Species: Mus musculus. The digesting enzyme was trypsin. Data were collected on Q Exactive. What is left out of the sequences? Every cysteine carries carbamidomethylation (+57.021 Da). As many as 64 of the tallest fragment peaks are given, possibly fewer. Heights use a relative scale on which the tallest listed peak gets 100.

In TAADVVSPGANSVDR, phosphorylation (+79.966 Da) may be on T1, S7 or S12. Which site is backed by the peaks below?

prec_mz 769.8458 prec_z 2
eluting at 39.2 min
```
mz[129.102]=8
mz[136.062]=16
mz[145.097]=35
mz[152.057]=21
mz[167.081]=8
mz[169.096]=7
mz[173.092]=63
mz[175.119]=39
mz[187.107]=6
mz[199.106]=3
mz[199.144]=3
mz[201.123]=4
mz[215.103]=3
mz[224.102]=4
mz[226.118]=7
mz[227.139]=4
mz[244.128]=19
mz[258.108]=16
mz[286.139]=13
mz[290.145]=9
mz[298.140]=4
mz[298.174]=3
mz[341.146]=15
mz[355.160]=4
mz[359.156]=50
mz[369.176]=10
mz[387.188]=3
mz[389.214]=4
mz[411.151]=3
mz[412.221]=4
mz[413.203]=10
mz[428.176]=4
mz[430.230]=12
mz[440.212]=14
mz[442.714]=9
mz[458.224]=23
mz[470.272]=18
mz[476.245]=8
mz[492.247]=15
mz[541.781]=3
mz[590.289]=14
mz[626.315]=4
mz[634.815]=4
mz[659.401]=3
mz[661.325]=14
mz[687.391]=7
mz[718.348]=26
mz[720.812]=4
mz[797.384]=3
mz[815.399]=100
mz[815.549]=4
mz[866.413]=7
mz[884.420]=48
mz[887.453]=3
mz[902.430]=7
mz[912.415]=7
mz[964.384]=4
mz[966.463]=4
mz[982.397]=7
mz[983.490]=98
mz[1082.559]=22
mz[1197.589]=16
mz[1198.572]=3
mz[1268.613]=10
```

Judged by y5+ at 590.289, y7+ at 718.348 and y8+ at 815.399, the fit is to S7 and not to S12. The assignment to S7 agrees with b2+ at 173.092, b4+ at 359.156 and b5+ at 458.224, while the assignment to T1 does not. S7 bears the modification, and the peptide is TAADVVS[Phospho]PGANSVDR.

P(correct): 99%
Peaks accounted for:
145.097,a2+
169.096,int. SV-H2O
173.092,b2+
175.119,y1+
187.107,int. SV
199.144,int. VV
215.103,int. DV
226.118,b3-H2O+
244.128,b3+
258.108,int. AAD
286.139,int. ADV
290.145,y2+
341.146,b4-H2O+
359.156,b4+
389.214,y3+
430.230,a5+
440.212,b5-H2O+
442.714,y9-H3PO4++
458.224,b5+
476.245,y4+
492.247,y10-H3PO4++
541.781,y11-H3PO4++
590.289,y5+
626.315,b7-H3PO4+
634.815,y13-H3PO4++
661.325,y6+
718.348,y7+
797.384,y8-H2O+
815.399,y8+
884.420,y9-H3PO4+
964.384,y9-H2O+
982.397,y9+
983.490,y10-H3PO4+
1082.559,y11-H3PO4+
1197.589,y12-H3PO4+
1268.613,y13-H3PO4+